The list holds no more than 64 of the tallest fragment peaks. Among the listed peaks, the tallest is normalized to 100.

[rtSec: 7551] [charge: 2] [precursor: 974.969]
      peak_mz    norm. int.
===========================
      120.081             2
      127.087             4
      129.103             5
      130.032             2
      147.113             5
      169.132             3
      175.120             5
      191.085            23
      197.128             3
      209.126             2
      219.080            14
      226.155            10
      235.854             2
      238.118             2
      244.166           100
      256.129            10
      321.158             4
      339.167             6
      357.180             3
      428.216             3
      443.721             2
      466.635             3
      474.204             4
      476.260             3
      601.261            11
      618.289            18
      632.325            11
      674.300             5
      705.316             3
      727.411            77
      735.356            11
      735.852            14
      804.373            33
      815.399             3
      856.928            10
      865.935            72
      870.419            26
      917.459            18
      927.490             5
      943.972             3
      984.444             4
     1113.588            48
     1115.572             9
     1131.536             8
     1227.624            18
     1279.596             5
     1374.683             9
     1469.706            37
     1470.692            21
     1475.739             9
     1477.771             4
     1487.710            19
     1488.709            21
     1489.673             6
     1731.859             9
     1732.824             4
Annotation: [(147.11, "y1"), (244.17, "y2"), (632.33, "y6"), (804.37, "y8"), (917.46, "y9"), (1113.59, "y11"), (1227.62, "y12"), (1374.68, "y13"), (1475.74, "y14"), (865.94, "y17^2"), (219.08, "b2"), (474.20, "b5"), (129.10, "y1-H2O"), (226.16, "y2-H2O"), (856.93, "y17-H2O^2"), (191.09, "a2"), (169.13, "int(PV-CO)"), (197.13, "int(PV)"), (238.12, "int(PGT-H2O)"), (256.13, "int(PGT)"), (357.18, "int(PGTT)"), (618.29, "int(PGTTFN)"), (120.08, "imm. F")]
Interpretation: M[+15.9949]APGTTFNPVIGDSSVDPK
Probability correct: 99%
Modifications: oxidation on M1
Formula: C84H133N21O30S
Matched intensity: 56%
Protein match: 2-oxoadipate dehydrogenase complex component E1 (DHTKD1, Q96HY7)
Taxon: Homo sapiens

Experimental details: Sample: Homo sapiens. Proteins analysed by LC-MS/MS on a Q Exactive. Recorded for this sample: method: Q Exactive, LC-MS/MS. The spectra were recorded with HCD fragmentation.